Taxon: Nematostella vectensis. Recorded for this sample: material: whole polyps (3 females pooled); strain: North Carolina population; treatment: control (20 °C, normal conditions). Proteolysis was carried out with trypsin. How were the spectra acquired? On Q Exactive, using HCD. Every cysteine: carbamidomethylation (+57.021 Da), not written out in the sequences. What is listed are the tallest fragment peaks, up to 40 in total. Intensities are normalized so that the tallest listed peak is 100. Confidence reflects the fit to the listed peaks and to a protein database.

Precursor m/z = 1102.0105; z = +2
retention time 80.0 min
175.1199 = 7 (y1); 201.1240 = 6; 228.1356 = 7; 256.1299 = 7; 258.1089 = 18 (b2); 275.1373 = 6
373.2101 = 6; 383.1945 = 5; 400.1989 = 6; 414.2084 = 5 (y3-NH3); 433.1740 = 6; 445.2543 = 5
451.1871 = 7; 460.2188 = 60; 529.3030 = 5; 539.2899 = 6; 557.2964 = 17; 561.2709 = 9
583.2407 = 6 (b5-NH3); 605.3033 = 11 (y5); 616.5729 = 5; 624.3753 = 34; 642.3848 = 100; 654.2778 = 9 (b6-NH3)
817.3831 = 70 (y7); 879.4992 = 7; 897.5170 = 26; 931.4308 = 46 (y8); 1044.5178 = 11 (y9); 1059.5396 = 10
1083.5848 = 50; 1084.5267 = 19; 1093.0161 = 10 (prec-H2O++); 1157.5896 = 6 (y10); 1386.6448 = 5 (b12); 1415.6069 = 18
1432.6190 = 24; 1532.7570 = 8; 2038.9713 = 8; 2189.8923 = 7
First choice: QEINDACQSLLNPDSSQQR
Confidence: strong
Precursor error: +4.2 ppm
Bonds covered: 7 of 18
Taxon: Nematostella vectensis
Order not shown by the fragments: Q1-E2, I3-S9, P13-D14, S15-Q18